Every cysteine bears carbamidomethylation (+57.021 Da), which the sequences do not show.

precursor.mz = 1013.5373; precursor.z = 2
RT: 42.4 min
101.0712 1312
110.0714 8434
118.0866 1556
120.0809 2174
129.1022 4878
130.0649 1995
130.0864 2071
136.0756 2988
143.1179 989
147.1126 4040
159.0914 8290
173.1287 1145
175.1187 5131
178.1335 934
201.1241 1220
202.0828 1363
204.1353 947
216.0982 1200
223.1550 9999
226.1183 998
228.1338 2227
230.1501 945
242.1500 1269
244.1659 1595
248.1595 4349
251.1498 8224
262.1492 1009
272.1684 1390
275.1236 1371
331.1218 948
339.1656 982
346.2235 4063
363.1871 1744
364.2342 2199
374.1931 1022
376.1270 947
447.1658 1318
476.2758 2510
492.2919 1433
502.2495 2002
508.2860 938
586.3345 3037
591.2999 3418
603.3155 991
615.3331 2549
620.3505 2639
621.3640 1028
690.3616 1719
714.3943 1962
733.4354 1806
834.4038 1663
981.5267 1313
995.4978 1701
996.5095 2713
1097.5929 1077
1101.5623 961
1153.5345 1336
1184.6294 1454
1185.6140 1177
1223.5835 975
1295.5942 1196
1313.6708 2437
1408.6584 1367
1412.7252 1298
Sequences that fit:
1) HILQQLQTM[+15.9949]NIVDLDTK - 99%
Theoretical neutral mass: 2025.0565 Da; Precursor error: +1.8 ppm; Intensity explained: 48%; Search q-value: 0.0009; Source protein: Small ribosomal subunit protein eS19x (RPS19C, Q9FNP8); Organism: Arabidopsis thaliana; Measured neutral mass: 2025.060 Da; Order taken from the database: H1-I2, Q7-I11
Interpreted peaks: {"101.0712": "immonium Q", "110.0714": "immonium H", "129.1022": "y1-H2O", "130.0864": "y1-NH3", "147.1126": "y1", "223.1550": "a2", "228.1338": "NI internal", "230.1501": "y2-H2O", "242.1500": "LQ internal", "248.1595": "y2", "251.1498": "b2", "346.2235": "b3-H2O", "363.1871": "y3", "364.2342": "b3", "476.2758": "y4", "492.2919": "b4", "591.2999": "y5", "620.3505": "b5", "690.3616": "y6", "733.4354": "b6"}

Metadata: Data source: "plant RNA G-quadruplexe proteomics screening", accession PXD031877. Origin (species): Arabidopsis thaliana. Proteomics screen to find RNA G-quadruplex (rG4) binding proteins in Arabidopsis thaliana. Biotinylated rG4 bait or single-stranded RNA (for comparison) was used to pull down proteins from seedling lysate, with two biological repeats per bait. Experimental condition: material: 7-day-old seedling lysate. Enzymatic digestion was performed using trypsin. The mass spectrometer was Q Exactive HF-X.